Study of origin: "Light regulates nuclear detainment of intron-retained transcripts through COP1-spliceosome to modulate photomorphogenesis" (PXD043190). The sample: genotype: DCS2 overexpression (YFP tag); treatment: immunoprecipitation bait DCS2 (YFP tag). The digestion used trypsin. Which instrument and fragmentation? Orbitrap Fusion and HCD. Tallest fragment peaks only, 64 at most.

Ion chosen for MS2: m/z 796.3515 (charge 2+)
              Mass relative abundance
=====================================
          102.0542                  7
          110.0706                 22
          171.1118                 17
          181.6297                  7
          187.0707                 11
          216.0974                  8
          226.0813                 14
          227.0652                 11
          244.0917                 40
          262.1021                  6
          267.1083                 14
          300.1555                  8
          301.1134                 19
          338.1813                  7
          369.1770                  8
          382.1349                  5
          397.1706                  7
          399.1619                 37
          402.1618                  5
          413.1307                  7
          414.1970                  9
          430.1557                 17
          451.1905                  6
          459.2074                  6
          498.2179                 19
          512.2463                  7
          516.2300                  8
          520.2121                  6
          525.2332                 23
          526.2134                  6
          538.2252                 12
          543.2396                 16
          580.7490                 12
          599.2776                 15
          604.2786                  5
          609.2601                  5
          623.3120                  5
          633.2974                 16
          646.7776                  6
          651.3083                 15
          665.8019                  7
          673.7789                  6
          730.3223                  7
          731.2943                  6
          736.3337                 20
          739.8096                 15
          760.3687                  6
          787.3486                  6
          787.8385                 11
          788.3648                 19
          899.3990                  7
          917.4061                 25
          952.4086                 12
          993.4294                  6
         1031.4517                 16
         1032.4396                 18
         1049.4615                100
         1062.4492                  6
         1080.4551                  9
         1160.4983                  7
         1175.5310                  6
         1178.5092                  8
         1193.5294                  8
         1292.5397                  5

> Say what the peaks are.
262.1021 -> y2 +EN | 399.1619 -> y3 +H | 512.2463 -> y4 +I | 599.2776 -> y5 +S | 736.3337 -> y6 +H | 952.4086 -> y8 +SE | 1049.4615 -> y9 +P | 525.2332 -> y9^2 | 1178.5092 -> y10 +E | 1292.5397 -> y11 +N | 646.7776 -> y11^2 | 739.8096 -> y13^2 +GE | 171.1118 -> b2 +IG | 300.1555 -> b3 +E | 414.1970 -> b4 +N | 543.2396 -> b5 +E | 993.4294 -> b9 | 1080.4551 -> b10 +S | 1193.5294 -> b11 +I | 665.8019 -> b12^2 +H | 730.3223 -> b13^2 +E | 244.0917 -> y2-18 | 382.1349 -> y3-17 | 1031.4517 -> y9-18 | 1032.4396 -> y9-17 | 516.2300 -> y9-18^2 | 1160.4983 -> y10-18 | 580.7490 -> y10-18^2 | 731.2943 -> y13-17^2 | 397.1706 -> b4-17 | 526.2134 -> b5-17 | 1062.4492 -> b10-18 | 1175.5310 -> b11-18 | 787.3486 -> parent-18^2 | 787.8385 -> parent-17^2 | 187.0707 -> internal GE | 267.1083 -> internal EH | 301.1134 -> internal GEN | 338.1813 -> internal HSI | 430.1557 -> internal GENE | 451.1905 -> internal PSEH | 538.2252 -> internal PSEHS | 651.3083 -> internal PSEHSI | 102.0542 -> imm(E) | 110.0706 -> imm(H)

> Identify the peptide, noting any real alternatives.
IGENEPSEHSIHEN, probability 99%

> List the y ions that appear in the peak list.
y2, y3, y4, y5, y6, y8, y9, y10, y11 and y13.

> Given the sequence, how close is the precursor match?
Calculation gives m/z 796.3528, hence an error of -1.6 ppm.

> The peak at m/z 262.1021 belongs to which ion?
m/z 262.1021 corresponds to y2, i.e. the last 2 residues (EN), charge 1+.

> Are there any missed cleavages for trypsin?
None.